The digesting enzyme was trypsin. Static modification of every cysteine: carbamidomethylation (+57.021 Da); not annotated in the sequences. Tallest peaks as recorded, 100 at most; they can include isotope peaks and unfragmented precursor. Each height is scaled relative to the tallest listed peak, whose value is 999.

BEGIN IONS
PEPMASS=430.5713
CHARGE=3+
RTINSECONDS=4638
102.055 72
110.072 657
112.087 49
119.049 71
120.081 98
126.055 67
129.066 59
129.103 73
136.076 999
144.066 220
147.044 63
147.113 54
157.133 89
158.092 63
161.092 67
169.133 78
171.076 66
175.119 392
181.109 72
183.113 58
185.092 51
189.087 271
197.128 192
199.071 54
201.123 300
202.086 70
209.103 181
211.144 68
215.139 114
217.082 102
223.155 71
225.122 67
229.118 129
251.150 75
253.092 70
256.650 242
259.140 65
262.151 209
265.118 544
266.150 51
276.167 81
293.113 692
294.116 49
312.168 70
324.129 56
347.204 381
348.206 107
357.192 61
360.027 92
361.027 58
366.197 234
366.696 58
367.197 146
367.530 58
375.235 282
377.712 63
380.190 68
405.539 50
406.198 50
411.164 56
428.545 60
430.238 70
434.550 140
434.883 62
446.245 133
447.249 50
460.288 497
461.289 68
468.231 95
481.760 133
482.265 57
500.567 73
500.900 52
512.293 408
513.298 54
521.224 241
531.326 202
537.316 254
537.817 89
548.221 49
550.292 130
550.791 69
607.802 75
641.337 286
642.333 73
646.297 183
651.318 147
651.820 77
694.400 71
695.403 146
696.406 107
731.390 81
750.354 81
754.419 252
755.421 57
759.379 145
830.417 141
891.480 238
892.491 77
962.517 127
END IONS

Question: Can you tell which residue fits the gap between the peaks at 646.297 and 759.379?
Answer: Observed 113.082, residue mass 113.084, matched to leucine or isoleucine (L/I).

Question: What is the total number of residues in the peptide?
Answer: 11 residues.

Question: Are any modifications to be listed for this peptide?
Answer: The answer is no.

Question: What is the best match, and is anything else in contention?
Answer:
  DTLRCLALATR [high]

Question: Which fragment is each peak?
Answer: R-NH3 immonium 112.087 | y1-NH3 158.092 | y1 175.119 | a2 189.087 | b2-H2O 199.071 | b2 217.082 | y2-NH3 259.140 | y2 276.167 | y3 347.204 | y3+i 348.206 | y4 460.288 | y4+i 461.289 | y5 531.326 | y9²⁺ 537.316 | y9²⁺+i 537.817 | b5 646.297 | a6 731.390 | b6 759.379 | b7 830.417
Probably co-isolated: YEIDLDTSDHAHLEHISR [z=5] - y2 262.151 | b2 293.113 | y3 375.235 | b3 406.198 | y4 512.293 | b4 521.224 | y5 641.337 | y6 754.419 | y7 891.480 | y8 962.517